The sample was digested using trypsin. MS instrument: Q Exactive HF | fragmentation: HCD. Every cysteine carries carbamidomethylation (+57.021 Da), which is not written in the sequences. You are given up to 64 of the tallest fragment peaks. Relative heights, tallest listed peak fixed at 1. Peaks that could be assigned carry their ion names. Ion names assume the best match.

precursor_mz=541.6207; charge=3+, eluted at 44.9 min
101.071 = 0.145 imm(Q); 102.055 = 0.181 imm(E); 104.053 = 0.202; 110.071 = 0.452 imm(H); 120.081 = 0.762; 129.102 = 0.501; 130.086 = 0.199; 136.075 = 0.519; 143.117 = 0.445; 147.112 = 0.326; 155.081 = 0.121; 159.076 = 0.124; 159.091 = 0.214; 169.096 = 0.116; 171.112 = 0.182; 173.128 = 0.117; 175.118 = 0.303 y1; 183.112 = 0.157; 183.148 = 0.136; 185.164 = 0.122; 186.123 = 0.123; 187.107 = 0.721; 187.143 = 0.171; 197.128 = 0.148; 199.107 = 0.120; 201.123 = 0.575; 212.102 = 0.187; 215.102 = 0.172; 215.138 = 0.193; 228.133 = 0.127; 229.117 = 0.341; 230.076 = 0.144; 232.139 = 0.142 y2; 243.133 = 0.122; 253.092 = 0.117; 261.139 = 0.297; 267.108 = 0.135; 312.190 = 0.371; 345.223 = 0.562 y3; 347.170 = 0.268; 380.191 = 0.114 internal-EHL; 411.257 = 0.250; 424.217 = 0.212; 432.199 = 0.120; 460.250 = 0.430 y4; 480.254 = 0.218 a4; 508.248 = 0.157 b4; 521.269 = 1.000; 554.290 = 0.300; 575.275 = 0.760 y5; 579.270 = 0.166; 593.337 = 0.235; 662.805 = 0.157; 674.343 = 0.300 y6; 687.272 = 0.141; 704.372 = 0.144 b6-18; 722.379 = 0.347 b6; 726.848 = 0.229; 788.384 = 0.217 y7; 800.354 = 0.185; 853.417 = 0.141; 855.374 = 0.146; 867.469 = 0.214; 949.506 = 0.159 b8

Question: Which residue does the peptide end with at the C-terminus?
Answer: Arginine, R.

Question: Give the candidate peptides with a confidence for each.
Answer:
1) IQEHLTLNVDDLGR [very strong, 99%]

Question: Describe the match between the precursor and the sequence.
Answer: The error is -1.3 ppm relative to the theoretical m/z of 541.6214.

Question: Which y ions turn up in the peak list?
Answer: y1, y2, y3, y4, y5, y6 and y7.

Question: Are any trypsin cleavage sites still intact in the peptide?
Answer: Zero missed sites.